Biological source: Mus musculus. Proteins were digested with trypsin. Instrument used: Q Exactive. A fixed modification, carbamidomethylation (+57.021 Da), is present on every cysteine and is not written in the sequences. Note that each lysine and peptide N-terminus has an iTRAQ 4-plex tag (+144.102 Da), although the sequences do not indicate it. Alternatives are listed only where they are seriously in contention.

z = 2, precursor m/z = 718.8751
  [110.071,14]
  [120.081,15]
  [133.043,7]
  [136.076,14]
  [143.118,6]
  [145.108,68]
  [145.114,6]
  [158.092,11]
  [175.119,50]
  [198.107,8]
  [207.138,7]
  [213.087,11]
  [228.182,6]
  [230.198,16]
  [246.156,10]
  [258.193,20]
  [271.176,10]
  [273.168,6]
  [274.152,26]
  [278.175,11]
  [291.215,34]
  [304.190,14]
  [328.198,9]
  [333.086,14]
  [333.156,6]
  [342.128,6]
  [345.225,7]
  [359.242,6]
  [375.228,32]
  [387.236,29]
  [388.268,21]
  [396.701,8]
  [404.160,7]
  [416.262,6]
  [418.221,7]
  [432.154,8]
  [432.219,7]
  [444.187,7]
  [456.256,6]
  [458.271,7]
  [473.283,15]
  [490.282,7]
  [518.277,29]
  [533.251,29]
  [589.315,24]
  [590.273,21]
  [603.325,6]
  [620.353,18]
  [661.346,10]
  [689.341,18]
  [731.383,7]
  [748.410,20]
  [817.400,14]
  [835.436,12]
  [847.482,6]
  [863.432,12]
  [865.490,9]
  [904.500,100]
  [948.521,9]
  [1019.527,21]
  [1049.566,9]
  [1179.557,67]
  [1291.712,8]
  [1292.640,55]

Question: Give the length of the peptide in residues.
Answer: Residues: 12.

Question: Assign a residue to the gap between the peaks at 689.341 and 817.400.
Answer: Here the gap is 128.059, a match for glutamine (Q) with its residue mass of 128.059.

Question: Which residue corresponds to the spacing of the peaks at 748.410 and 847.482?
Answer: Taking the difference yields 99.072, in agreement with valine (V), residue mass 99.068.

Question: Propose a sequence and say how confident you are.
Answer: ICDGVQFGAGIR
Assignment confidence: 0.99

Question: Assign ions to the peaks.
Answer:
120.081 imm F
133.043 imm C(cam)
145.108 tag ion
158.092 y1-NH3
175.119 y1
230.198 a1
258.193 b1
271.176 y2-NH3
328.198 y3-NH3
333.086 int CDG
333.156 int QFG
345.225 y3
416.262 y4
418.221 b2
432.154 int CDGV
456.256 y5-NH3
473.283 y5
533.251 b3
590.273 b4
603.325 y6-NH3
620.353 y6
661.346 a5
689.341 b5
731.383 y7-NH3
748.410 y7
817.400 b6
847.482 y8
904.500 y9
1019.527 y10
1179.557 y11

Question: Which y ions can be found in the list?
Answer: y1, y3, y4, y5, y6, y7, y8, y9, y10 and y11.